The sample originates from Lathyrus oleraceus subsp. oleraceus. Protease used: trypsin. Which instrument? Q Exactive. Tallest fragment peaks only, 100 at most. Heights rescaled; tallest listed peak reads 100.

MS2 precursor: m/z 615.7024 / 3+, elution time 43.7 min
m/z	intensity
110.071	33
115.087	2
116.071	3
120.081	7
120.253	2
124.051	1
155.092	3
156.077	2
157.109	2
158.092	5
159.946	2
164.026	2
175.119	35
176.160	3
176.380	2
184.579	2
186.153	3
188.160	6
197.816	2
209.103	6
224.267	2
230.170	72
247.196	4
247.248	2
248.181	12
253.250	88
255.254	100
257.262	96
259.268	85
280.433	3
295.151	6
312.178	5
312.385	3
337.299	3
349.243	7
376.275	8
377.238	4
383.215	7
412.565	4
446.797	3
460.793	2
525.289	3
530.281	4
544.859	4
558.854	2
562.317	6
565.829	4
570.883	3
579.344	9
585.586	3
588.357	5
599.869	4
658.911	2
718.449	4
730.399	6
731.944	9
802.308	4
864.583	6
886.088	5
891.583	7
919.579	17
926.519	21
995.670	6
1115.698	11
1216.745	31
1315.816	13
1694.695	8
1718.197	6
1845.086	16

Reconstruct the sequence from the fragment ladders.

The neutral mass calculated from the precursor m/z 615.7024 and charge 3+ is 1844.085 Da.

y ions in order from the C-terminus, measured from water plus a proton (19.018):
y1 175.119: +156.101 = R
y2 312.178: +137.059 = H
y3 383.215: +71.037 = A
y4 530.281: +147.066 = F
y6 730.399: +200.118 = a gap that could be L/I + S, or T + V
y8 926.519: +196.120 = a gap that could be P + V
Spacing between the final y ion and MH+: 918.57 = a gap, left open

Start at 1.007 (a proton) and follow the b series from the N-terminus:
b1 377.238: +376.231 = F with the terminal +229.16
b3 562.317: +185.079 = a gap that could be A + N, or G + Q
b4 919.579: +357.262 = K(+229.16)
b6 1115.698: +196.119 = a gap that could be P + V
b7 1216.745: +101.047 = T
b8 1315.816: +99.071 = V

Reading, N- to C-terminus: [+229.1629]-F<gap 185.079>K[+229.1629]<gap 196.119>TVFAHR (unresolved stretches are given as masses).

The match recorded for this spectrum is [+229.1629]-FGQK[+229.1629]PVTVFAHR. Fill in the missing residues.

The gap of 185.079 is GQ, calculated 185.080.
The gap of 196.119 is PV, calculated 196.121.
Calculated mass 1844.083 Da; observed 1844.085 Da.

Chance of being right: 99%
Matched peaks: 175.12 [y1] | 312.18 [y2] | 383.22 [y3] | 530.28 [y4] | 730.40 [y6] | 926.52 [y8] | 377.24 [b1] | 562.32 [b3] | 919.58 [b4] | 1115.70 [b6] | 1216.75 [b7] | 1315.82 [b8] | 731.94 [b9++] | 157.11 [y1-H2O] | 158.09 [y1-NH3] | 295.15 [y2-NH3] | 599.87 [b7-H2O++] | 349.24 [a1] | 891.58 [a4] | 1845.09 [p] | 110.07 [immonium H] | 120.08 [immonium F] | 230.17 [whole tag]